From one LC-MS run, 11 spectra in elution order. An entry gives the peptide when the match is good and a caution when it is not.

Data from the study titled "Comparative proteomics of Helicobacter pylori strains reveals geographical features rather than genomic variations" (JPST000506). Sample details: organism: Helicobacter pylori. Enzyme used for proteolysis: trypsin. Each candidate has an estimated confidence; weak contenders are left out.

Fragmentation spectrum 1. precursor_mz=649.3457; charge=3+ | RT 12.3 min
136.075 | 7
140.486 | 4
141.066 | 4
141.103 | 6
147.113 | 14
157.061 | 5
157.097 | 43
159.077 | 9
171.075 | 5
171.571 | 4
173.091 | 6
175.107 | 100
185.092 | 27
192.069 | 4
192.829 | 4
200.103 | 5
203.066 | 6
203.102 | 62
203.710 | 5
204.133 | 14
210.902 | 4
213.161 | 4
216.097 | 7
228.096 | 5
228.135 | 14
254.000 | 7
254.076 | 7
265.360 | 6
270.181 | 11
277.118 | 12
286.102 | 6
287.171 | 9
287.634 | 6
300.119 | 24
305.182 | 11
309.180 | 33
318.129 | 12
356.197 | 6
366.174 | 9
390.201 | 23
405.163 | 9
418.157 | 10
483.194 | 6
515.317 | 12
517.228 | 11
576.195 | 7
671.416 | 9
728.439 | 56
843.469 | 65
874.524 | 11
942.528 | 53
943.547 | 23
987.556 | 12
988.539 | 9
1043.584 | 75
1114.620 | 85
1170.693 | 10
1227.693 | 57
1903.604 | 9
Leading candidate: no peptide assigned

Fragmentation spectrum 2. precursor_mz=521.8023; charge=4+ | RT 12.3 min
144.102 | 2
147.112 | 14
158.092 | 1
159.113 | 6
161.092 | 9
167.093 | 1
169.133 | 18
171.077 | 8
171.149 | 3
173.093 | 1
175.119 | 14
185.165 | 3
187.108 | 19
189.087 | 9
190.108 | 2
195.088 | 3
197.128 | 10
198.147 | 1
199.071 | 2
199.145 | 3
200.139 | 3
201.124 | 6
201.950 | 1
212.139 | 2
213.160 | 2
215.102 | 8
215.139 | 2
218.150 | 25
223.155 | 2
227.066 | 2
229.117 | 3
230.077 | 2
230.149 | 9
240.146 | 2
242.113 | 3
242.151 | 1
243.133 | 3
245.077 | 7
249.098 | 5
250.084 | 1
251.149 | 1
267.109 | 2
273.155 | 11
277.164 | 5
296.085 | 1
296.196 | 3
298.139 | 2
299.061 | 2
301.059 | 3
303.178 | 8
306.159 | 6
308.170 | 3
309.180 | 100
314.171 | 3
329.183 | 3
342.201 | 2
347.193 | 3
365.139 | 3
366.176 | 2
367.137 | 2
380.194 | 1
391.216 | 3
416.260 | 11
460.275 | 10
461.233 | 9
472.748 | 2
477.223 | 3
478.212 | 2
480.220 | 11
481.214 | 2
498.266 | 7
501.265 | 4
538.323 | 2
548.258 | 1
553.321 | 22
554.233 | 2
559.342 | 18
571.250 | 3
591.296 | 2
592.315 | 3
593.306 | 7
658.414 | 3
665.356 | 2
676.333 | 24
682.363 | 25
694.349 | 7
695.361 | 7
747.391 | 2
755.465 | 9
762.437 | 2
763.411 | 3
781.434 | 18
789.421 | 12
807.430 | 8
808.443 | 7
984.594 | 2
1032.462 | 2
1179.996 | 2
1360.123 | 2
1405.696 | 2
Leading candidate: [Carbamidomethyl]-IHGDLTLHGVTKPVVLEAK - tentative, 60% or IH[Carbamidomethyl]GDLTLHGVTKPVVLEAK - speculative, 5% or IHGD[Carbamidomethyl]LTLHGVTKPVVLEAK - speculative, 5%
Annotated peaks for the leading candidate:
147.11  y1
218.15  y2
347.19  y3
460.28  y4
559.34  y5
658.41  y6
755.47  y7
984.59  y9
308.17  b2
480.22  b4
593.31  b5
694.35  b6
807.43  b7
472.75  b8++
501.27  b9++
665.36  b12++
763.41  b14++
200.14  y2-H2O
201.12  y2-NH3
329.18  y3-H2O
676.33  b6-H2O
789.42  b7-H2O
592.32  b11-H2O++
296.20  int(PVV)
314.17  int(LEA)
342.20  int(VLE)
538.32  int(PVVLE)
808.44  b7 isotope

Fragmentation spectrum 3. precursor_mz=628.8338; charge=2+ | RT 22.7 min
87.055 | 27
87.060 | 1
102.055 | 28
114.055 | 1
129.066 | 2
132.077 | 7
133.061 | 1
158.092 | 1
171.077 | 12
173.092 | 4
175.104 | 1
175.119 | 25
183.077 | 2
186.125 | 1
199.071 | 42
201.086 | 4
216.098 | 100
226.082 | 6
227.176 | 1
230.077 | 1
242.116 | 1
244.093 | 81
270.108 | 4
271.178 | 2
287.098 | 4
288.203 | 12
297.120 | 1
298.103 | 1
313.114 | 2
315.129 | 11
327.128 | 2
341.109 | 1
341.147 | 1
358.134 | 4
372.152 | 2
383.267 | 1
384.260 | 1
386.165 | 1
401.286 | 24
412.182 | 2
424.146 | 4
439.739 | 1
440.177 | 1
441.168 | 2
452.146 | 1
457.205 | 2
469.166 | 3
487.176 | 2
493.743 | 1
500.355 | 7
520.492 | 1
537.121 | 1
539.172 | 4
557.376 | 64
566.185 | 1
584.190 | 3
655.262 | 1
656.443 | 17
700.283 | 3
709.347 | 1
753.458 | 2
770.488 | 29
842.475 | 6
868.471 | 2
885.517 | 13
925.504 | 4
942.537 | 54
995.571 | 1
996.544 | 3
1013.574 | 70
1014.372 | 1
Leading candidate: GE[Carbamidomethyl]AGDNVGVLLR - speculative, 35% or [Carbamidomethyl]-GEAGDNVGVLLR - speculative, 30%
Annotated peaks for the leading candidate:
175.12  y1
288.20  y2
401.29  y3
500.36  y4
557.38  y5
656.44  y6
770.49  y7
885.52  y8
942.54  y9
1013.57  y10
244.09  b2
315.13  b3
372.15  b4
487.18  b5
700.28  b7
158.09  y1-NH3
271.18  y2-NH3
384.26  y3-NH3
753.46  y7-NH3
925.50  y9-NH3
995.57  y10-H2O
996.54  y10-NH3
226.08  b2-H2O
297.12  b3-H2O
469.17  b5-H2O
584.19  b6-NH3
216.10  a2
129.07  int(AG)
227.18  int(LL)
230.08  int(DN)
287.10  int(GDN)
358.13  int(AGDN)
383.27  int(GVLL)
386.17  int(GDNV)
87.06  immonium N

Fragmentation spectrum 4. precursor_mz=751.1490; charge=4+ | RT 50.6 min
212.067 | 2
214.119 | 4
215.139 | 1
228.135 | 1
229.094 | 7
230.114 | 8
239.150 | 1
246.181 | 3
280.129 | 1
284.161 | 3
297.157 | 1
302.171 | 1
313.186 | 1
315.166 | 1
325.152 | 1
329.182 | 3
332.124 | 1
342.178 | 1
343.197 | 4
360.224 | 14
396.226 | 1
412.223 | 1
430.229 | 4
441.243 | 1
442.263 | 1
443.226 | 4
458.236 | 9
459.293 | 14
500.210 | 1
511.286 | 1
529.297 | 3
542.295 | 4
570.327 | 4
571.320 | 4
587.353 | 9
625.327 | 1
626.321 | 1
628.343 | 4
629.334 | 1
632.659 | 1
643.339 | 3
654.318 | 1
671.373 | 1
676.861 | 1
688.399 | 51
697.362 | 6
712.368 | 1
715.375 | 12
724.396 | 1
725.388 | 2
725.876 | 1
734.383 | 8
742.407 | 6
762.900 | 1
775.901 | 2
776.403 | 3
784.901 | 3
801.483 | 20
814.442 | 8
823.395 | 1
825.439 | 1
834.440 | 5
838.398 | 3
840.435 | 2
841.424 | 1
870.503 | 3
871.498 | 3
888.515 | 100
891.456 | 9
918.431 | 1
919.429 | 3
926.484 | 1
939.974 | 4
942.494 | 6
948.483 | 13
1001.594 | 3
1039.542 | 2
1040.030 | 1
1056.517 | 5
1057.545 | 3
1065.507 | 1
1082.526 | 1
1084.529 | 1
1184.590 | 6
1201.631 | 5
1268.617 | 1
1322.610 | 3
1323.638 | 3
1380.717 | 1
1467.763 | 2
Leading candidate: unknown

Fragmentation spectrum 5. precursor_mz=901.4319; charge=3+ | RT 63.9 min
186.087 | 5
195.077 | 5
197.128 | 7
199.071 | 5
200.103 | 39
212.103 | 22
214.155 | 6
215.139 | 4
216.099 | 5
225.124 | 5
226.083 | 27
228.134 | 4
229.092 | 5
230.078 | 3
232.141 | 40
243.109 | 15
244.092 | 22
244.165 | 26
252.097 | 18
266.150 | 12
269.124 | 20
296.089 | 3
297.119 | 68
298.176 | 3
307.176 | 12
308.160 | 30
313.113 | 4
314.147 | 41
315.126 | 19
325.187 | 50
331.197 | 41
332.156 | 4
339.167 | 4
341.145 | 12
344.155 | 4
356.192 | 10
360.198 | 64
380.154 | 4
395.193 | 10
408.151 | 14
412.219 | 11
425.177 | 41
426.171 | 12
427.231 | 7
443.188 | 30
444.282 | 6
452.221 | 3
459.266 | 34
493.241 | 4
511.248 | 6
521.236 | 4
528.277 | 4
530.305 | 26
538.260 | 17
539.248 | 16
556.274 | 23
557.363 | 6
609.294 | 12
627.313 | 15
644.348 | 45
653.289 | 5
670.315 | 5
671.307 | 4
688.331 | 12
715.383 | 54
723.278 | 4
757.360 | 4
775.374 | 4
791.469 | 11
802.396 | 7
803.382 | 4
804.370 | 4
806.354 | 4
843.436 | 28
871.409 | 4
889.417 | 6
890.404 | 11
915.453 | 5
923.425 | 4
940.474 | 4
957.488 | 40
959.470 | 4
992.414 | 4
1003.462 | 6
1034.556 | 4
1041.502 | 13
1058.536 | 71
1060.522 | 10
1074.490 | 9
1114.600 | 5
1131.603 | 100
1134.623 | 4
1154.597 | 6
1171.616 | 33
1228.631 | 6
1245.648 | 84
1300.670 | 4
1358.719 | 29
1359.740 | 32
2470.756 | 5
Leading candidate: NPISGSAFN[Deamidated]NATNNQLTNQANAVQGR - fair, 80% or NPISGSAFNN[Deamidated]ATNNQLTNQANAVQGR - speculative, 15%
Annotated peaks for the leading candidate:
232.14  y2
360.20  y3
459.27  y4
530.31  y5
644.35  y6
715.38  y7
843.44  y8
957.49  y9
1058.54  y10
1171.62  y11
212.10  b2
325.19  b3
412.22  b4
556.27  b6
627.31  b7
889.42  b9
1003.46  b10
1074.49  b11
1041.50  y10-NH3
1154.60  y11-NH3
195.08  b2-NH3
307.18  b3-H2O
308.16  b3-NH3
395.19  b4-NH3
452.22  b5-NH3
538.26  b6-H2O
539.25  b6-NH3
609.29  b7-H2O
757.36  b8-NH3
528.28  a6
186.09  int(NA)
197.13  int(LT-H2O)
200.10  int(QA)
215.14  int(LT)
216.10  int(TN)
228.13  int(VQ)
229.09  int(NN)
230.08  int(N[Deamidated]N)
243.11  int(NQ)
298.18  int(PIS)
314.15  int(NQA)
344.16  int(TNQ)
356.19  int(NQL)

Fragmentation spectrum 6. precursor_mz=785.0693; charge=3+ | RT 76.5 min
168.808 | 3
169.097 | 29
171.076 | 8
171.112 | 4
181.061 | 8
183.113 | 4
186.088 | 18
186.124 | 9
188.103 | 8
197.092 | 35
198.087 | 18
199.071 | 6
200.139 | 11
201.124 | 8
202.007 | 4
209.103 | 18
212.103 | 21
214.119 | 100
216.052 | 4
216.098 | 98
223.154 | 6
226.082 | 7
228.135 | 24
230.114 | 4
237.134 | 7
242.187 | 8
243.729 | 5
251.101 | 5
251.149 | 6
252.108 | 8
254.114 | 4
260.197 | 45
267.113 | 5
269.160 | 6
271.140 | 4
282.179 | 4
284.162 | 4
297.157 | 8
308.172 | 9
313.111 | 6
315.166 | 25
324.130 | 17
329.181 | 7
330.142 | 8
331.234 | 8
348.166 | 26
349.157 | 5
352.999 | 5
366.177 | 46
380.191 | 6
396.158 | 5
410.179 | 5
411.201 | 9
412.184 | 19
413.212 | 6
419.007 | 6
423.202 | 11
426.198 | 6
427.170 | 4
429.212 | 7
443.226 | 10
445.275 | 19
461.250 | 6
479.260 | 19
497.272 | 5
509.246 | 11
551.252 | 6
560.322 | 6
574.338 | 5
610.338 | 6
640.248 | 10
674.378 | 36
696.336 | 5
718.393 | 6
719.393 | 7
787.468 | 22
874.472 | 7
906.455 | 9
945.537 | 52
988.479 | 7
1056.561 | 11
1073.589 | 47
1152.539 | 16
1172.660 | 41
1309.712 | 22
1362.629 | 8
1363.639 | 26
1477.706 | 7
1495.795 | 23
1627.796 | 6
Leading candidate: VNTNINAMN[Deamidated]AHVQSALTQNALK - good, 85% or VNTNIN[Deamidated]AMNAHVQSALTQNALK - speculative, 10%
Annotated peaks for the leading candidate:
260.20  y2
331.23  y3
445.28  y4
674.38  y6
787.47  y7
945.54  y9
1073.59  y10
1172.66  y11
1309.71  y12
1495.80  y14
906.46  y17++
214.12  b2
315.17  b3
429.21  b4
242.19  y2-H2O
329.18  y6-NH3++
1056.56  y10-NH3
197.09  b2-NH3
297.16  b3-H2O
411.20  b4-H2O
412.18  b4-NH3
186.12  a2
186.09  int(NA)
188.10  int(NT-CO)
198.09  int(NT-H2O)
200.14  int(NI-CO)
209.10  int(AH)
212.10  int(TQ-H2O)
216.10  int(NT)
228.14  int(NI)
230.11  int(TQ)
237.13  int(HV)
308.17  int(AHV)
324.13  int(N[Deamidated]AH)
330.14  int(NTN)
413.21  int(NINA)
423.20  int(N[Deamidated]AHV)
443.23  int(NTNI)

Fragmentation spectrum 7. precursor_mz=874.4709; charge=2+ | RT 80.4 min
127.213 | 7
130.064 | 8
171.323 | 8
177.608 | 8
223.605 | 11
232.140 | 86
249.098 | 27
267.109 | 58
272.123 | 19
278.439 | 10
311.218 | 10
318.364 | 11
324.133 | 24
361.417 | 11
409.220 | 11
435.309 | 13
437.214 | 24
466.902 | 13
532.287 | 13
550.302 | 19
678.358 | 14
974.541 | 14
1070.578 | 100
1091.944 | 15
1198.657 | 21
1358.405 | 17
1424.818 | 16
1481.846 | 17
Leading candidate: EHGLLQPVLVVSEN[Deamidated]GR - good, 85%
Annotated peaks:
232.14  y2
1070.58  y10
1198.66  y11
1424.82  y13
1481.85  y14
267.11  b2
324.13  b3
437.21  b4
550.30  b5
678.36  b6
249.10  b2-H2O
532.29  b5-H2O
409.22  a4

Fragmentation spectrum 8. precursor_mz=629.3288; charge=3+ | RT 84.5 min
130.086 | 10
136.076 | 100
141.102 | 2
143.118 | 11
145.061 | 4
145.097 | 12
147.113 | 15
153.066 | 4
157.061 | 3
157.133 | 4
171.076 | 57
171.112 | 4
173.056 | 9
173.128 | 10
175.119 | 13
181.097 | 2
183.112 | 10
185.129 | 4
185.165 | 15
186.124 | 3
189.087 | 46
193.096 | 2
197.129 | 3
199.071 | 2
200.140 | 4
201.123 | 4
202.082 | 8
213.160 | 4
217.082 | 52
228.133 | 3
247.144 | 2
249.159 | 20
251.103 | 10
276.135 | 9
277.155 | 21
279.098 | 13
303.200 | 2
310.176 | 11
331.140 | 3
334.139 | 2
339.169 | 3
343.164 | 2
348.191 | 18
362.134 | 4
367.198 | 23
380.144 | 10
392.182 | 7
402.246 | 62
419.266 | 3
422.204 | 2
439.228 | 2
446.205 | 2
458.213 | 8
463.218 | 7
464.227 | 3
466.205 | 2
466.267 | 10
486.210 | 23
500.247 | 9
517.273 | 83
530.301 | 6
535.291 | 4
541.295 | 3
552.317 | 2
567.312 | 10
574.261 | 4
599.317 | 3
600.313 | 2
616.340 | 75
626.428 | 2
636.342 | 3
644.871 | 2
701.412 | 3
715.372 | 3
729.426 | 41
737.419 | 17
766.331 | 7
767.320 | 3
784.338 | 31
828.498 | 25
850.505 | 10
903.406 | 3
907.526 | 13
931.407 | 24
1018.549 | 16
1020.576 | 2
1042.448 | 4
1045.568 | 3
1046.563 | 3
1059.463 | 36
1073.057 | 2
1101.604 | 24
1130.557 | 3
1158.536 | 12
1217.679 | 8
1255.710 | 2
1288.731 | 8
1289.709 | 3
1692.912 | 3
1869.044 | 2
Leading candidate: [Carbamidomethyl]-GSFHPSNFQVLVNGGIR - tentative, 60% or GSFH[Carbamidomethyl]PSNFQVLVNGGIR - speculative, 5%
Annotated peaks for the leading candidate:
175.12  y1
402.25  y4
202.08  b2
486.21  b4
784.34  b7
931.41  b8
466.21  b8++
1059.46  b9
1158.54  b10
331.14  b3-H2O
766.33  b7-H2O
458.21  a4
903.41  a8

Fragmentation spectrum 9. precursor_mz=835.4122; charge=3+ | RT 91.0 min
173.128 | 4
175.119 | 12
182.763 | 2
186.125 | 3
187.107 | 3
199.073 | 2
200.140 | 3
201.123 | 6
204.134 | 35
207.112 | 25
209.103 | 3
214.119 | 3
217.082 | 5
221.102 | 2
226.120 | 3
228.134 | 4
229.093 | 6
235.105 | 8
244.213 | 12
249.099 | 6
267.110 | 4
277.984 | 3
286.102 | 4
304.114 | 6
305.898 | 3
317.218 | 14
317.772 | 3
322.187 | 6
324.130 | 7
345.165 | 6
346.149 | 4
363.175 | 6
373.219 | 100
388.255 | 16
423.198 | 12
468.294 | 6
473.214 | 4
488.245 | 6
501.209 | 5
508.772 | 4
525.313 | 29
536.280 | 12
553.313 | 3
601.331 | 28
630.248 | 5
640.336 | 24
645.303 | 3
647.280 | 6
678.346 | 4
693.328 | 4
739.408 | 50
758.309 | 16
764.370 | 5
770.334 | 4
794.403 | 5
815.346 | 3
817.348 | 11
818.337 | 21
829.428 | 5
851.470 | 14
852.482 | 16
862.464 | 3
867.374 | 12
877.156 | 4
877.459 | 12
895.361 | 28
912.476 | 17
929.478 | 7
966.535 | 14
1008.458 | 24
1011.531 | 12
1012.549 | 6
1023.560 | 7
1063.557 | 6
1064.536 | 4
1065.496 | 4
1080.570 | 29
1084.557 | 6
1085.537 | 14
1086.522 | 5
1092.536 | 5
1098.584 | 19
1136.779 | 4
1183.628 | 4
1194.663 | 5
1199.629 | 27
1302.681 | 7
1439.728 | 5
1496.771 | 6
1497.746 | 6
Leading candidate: not identified

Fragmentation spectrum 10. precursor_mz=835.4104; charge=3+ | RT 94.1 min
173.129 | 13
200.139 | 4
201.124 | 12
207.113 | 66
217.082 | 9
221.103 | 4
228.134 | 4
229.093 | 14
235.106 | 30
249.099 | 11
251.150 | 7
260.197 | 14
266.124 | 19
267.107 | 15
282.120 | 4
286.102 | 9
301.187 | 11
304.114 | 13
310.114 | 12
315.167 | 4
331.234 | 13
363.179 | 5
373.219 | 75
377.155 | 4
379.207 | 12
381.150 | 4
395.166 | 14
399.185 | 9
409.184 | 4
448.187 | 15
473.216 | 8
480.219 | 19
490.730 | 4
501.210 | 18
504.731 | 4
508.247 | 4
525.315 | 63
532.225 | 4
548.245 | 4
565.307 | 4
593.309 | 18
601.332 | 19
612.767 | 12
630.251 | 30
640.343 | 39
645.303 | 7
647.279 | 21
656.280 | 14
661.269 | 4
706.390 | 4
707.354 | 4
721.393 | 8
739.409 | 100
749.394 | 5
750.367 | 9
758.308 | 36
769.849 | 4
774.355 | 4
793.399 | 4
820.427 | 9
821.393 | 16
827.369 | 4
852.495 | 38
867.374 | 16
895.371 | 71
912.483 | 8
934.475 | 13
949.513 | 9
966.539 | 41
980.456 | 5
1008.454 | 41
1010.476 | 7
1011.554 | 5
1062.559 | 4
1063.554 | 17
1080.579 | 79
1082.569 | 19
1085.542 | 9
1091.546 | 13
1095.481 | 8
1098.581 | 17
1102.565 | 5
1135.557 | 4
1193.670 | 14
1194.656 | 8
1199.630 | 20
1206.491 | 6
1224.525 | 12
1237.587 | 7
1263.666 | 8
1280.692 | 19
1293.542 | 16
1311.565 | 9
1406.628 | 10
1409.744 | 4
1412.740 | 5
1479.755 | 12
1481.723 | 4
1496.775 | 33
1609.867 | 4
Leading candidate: AYEHEQHISESINNIVDH[Carbamidomethyl]AIK - fair, 75%
Annotated peaks:
260.20  y2
331.23  y3
525.32  y4
640.34  y5
739.41  y6
852.50  y7
966.54  y8
1080.58  y9
1193.67  y10
1280.69  y11
1409.74  y12
1496.78  y13
1609.87  y14
1135.56  y19++
235.11  b2
501.21  b4
630.25  b5
758.31  b6
895.37  b7
448.19  b7++
1008.45  b8
504.73  b8++
1095.48  b9
548.25  b9++
1224.53  b10
612.77  b10++
1311.57  b11
656.28  b11++
769.85  b13++
721.39  y6-H2O
949.51  y8-NH3
1062.56  y9-H2O
1063.55  y9-NH3
1263.67  y11-NH3
1479.76  y13-NH3
1293.54  b11-H2O
647.28  b11-H2O++
1406.63  b12-H2O
207.11  a2
473.22  a4
867.37  a7
980.46  a8
173.13  int(IS-CO)
200.14  int(IN-CO)
201.12  int(IS)
217.08  int(SE)
228.13  int(IN)
229.09  int(NN)
249.10  int(EH-H2O)
251.15  int(HI)
266.12  int(QH)
267.11  int(EH)
282.12  int(DH[Carbamidomethyl]-CO)
286.10  int(SES-H2O)
304.11  int(SES)
310.11  int(DH[Carbamidomethyl])
315.17  int(SIN)
377.16  int(HEQ-H2O)
379.21  int(QHI)
381.15  int(DH[Carbamidomethyl]A)
395.17  int(HEQ)
409.18  int(VDH[Carbamidomethyl])
480.22  int(VDH[Carbamidomethyl]A)
508.25  int(EQHI)
532.23  int(HEQH)
1194.66  y10 isotope

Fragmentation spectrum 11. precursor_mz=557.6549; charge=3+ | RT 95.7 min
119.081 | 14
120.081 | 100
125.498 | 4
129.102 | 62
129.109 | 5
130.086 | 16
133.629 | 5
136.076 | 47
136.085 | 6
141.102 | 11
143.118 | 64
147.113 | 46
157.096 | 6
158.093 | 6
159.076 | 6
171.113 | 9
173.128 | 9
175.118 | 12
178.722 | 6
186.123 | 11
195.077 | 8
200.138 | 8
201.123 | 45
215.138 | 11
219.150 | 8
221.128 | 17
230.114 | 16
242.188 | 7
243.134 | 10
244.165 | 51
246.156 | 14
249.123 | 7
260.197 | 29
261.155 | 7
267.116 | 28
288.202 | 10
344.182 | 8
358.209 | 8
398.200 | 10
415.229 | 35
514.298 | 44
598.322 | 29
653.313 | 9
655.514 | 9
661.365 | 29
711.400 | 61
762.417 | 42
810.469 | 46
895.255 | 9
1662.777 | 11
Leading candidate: [Carbamidomethyl]-KLSPDLVVTFVGNPK - tentative, 45% or KLSPD[Carbamidomethyl]LVVTFVGNPK - speculative, 15% or K[Carbamidomethyl]LSPDLVVTFVGNPK - speculative, 5%
Annotated peaks for the leading candidate:
147.11  y1
244.17  y2
358.21  y3
415.23  y4
514.30  y5
661.37  y6
762.42  y7
186.12  b1
598.32  b5
711.40  b6
810.47  b7
129.10  y1-H2O
130.09  y1-NH3
398.20  y4-NH3
141.10  b2-H2O++
157.10  int(VG)
173.13  int(LS-CO)
201.12  int(LS)
221.13  int(TF-CO)
249.12  int(TF)
120.08  immonium F